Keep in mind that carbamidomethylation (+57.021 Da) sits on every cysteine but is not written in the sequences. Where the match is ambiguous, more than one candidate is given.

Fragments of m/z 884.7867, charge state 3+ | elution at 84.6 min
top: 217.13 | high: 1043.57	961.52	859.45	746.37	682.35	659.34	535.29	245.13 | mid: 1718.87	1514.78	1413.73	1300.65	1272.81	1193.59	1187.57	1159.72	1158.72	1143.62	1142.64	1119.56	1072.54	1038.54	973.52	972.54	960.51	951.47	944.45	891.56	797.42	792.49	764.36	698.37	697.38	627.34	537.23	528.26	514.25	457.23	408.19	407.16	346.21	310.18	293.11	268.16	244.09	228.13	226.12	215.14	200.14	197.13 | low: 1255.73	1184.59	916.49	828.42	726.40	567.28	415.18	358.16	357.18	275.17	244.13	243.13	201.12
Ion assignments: y2+ +YK = 310.18; y4+ +PQ = 535.29; y5+ +F = 682.35; y7+ +FD = 944.45; y8+ +K = 1072.54; y9+ +D = 1187.57; y10+ +I = 1300.65; y11+ +L = 1413.73; y12+ +T = 1514.78; y14+ +GF = 1718.87; y15++ +L = 916.49; y18++ +YEN = 1119.56; b3+ +AVP = 268.16; y8-NH3++ = 528.26; y11-H2O++ = 698.37; ENL internal = 357.18; YEN internal = 407.16; PFY internal = 408.19; PFYE internal = 537.23; PFYENL internal = 764.36
Proposed peptide: AVPFYENLGFTLIDKFDFPQYK [almost certain, 99%]
Modified residues: none; Mass error: +2.7 ppm; Share of listed intensity explained: 30%; Cleavages seen: 13 of 21; From protein: VOC domain-containing protein (PTTT1_LOCUS13216, A0A8J9X0U3); Location: 15-36; Order taken from the database: A1-P3, Y5-N7, G9-F10, F16-D17, P19-Q20, Y21-K22

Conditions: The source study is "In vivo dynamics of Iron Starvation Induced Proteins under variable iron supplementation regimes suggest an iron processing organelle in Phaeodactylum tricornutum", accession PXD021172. Sample species: Phaeodactylum tricornutum. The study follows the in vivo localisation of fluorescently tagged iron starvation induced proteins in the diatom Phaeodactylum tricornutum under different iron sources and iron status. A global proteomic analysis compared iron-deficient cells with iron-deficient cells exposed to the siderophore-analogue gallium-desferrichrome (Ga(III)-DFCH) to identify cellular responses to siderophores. Recorded for this sample: material: cells. Protein digestion was performed with trypsin. Acquired on Q Exactive Plus.